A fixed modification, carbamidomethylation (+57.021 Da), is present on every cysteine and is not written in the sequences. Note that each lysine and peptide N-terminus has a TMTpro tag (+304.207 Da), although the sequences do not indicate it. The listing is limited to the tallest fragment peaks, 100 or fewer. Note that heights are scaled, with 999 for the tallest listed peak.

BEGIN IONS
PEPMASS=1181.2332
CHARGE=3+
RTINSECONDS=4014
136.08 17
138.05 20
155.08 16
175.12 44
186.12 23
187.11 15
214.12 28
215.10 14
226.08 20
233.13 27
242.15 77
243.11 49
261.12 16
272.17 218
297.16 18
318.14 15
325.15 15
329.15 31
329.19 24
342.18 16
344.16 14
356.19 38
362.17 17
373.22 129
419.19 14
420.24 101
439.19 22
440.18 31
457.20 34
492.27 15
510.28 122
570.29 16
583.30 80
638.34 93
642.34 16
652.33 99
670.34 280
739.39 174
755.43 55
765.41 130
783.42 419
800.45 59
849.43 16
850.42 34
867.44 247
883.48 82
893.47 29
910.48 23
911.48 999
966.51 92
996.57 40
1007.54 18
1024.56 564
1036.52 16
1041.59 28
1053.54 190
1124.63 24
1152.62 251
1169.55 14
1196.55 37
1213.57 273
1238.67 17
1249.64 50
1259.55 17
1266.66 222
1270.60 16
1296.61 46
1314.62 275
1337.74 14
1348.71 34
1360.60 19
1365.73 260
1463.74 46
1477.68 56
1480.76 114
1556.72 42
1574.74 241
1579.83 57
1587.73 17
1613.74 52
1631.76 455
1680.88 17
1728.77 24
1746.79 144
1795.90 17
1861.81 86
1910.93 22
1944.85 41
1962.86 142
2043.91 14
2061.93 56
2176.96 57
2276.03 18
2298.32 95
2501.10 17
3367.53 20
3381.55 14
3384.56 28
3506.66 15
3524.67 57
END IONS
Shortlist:
1) DYSLQIQNVDVTDDGPYTCSVQTQHTPR | 99%
Modifications: only the fixed ones; Formula: C144[13C]7H234N40[15N]2O54S; Theoretical neutral mass: 3540.6752 Da; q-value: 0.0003; Source protein: Neuronal growth regulator 1 (Negr1, Q9Z0J8); Residues: 94-121; Protein's organism: Rattus norvegicus; Order not fixed by the main ion series: none
Peak labels: 136.08 is imm Y, 155.08 is internal GP, 175.12 is y1, 186.12 is internal NV-28, 187.11 is internal SV, 214.12 is internal NV, 215.10 is internal VD, 233.13 is internal PY-28, 242.15 is internal LQ, 243.11 is internal QN, 261.12 is internal PY, 272.17 is y2, 318.14 is internal GPY, 329.15 is internal NVD, 342.18 is internal QNV, 344.16 is internal PYT-18, 356.19 is y3-17, 362.17 is internal PYT, 373.22 is y3, 419.19 is internal GPYT, 420.24 is b1, 457.20 is internal QNVD, 492.27 is y4-18, 510.28 is y4, 583.30 is b2, 638.34 is y5, 642.34 is a3, 652.33 is b3-18, 670.34 is b3, 739.39 is y6, 755.43 is a4, 765.41 is b4-18, 783.42 is b4, 849.43 is y7-18, 850.42 is y7-17, 867.44 is y7, 883.48 is a5, 893.47 is b5-18, 911.48 is b5, 966.51 is y8, 996.57 is a6, 1007.54 is b6-17, 1024.56 is b6, 1036.52 is y9-17, 1053.54 is y9, 1124.63 is a7, 1152.62 is b7, 1196.55 is y10-17, 1213.57 is y10, 1238.67 is a8, 1249.64 is b8-17, 1266.66 is b8, 1296.61 is y11-18, 1314.62 is y11, 1337.74 is a9, 1348.71 is b9-17, 1365.73 is b9, 1463.74 is b10-17, 1477.68 is y12, 1480.76 is b10, 1556.72 is y13-18, 1574.74 is y13, 1579.83 is b11, 1613.74 is y14-18, 1631.76 is y14, 1680.88 is b12, 1728.77 is y15-18, 1746.79 is y15, 1795.90 is b13, 1861.81 is y16, 1910.93 is b14, 1944.85 is y17-18, 1962.86 is y17, 2043.91 is y18-18, 2061.93 is y18, 2176.96 is y19, 2276.03 is y20, 2501.10 is y22-17

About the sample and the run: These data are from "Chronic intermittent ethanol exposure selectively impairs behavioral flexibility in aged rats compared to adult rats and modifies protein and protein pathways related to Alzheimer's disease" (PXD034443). Species sampled: Rattus norvegicus. Digestion enzyme: trypsin. Data were collected on Q Exactive HF.